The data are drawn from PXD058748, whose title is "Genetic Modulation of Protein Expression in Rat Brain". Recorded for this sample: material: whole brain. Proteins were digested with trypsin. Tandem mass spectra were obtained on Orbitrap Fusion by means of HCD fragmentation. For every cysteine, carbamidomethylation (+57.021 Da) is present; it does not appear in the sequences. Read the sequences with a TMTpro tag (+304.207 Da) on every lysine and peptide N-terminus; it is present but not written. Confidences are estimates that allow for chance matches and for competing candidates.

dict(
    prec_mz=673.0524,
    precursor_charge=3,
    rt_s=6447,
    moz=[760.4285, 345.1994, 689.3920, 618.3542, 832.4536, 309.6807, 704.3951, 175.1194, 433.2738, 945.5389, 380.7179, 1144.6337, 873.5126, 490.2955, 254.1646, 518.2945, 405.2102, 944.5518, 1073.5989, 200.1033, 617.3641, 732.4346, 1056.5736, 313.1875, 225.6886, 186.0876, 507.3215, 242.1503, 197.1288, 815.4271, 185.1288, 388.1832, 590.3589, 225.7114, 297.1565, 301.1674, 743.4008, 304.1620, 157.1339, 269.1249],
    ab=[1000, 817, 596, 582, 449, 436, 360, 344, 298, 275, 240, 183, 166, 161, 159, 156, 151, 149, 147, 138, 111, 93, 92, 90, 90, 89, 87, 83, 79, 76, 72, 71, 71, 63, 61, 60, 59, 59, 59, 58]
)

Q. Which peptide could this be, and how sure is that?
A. QGQAALAQLQSVLTER
Certainty: very strong

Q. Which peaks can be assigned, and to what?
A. 157.1339 is int AL-CO, 175.1194 is y1, 185.1288 is int AL, 186.0876 is int GQ, 200.1033 is int QA, 242.1503 is int QL, 304.1620 is y2, 313.1875 is int LAQ, 388.1832 is y3-NH3, 405.2102 is y3, 433.2738 is b1, 490.2955 is b2, 518.2945 is y4, 590.3589 is a3, 617.3641 is y5, 618.3542 is b3, 689.3920 is b4, 704.3951 is y6, 732.4346 is a5, 743.4008 is b5-NH3, 760.4285 is b5, 815.4271 is y7-NH3, 832.4536 is y7, 873.5126 is b6, 944.5518 is b7, 945.5389 is y8, 1056.5736 is y9-NH3, 1073.5989 is y9, 1144.6337 is y10